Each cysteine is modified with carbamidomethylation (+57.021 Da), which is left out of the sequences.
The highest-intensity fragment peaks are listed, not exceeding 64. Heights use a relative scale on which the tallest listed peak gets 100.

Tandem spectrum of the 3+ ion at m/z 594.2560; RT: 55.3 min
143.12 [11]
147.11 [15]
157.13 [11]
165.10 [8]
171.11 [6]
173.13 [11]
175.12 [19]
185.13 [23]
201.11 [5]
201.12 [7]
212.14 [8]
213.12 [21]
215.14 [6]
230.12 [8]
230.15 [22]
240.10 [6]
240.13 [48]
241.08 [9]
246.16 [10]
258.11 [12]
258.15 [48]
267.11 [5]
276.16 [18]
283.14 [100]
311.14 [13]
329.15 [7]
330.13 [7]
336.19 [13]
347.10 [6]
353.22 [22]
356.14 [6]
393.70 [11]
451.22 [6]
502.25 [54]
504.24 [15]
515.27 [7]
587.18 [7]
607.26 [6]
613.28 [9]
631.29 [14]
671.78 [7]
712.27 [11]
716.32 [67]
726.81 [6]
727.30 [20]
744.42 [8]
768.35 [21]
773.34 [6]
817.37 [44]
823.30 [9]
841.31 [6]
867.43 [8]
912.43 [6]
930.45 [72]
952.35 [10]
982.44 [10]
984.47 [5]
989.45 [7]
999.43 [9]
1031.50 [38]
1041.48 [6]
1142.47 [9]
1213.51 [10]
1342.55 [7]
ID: YFQEACDVHEPEEK, very high, 99%
Modified residues: only the fixed ones | Matched intensity: 38% | Bonds covered: 11 of 13 | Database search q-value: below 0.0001 | Source protein: IQ motif containing GTPase activating protein 2 (Iqgap2, A0A8I6AM38) | Species: Rattus norvegicus | Observed mass: 1779.746 Da | Order taken from the database: Y1-F2, P11-E12
What each peak is: 147.11 is y1 +K, 276.16 is y2 +E, 502.25 is y4 +PE, 631.29 is y5 +E, 768.35 is y6 +H, 867.43 is y7 +V, 982.44 is y8 +D, 1142.47 is y9 +C, 1213.51 is y10 +A, 607.26 is y10^2, 1342.55 is y11 +E, 671.78 is y11^2, 311.14 is b2 +YF, 258.15 is y2-H2O, 613.28 is y5-H2O, 726.81 is y12-H2O^2, 727.30 is y12-NH3^2, 283.14 is a2, 329.15 is QEA internal, 347.10 is ACD internal, 356.14 is EPE internal

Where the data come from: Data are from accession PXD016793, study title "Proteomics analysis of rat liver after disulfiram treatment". Organism(s): Rattus norvegicus. The proteins underwent trypsin digestion. Instrument and fragmentation method: Q Exactive, HCD.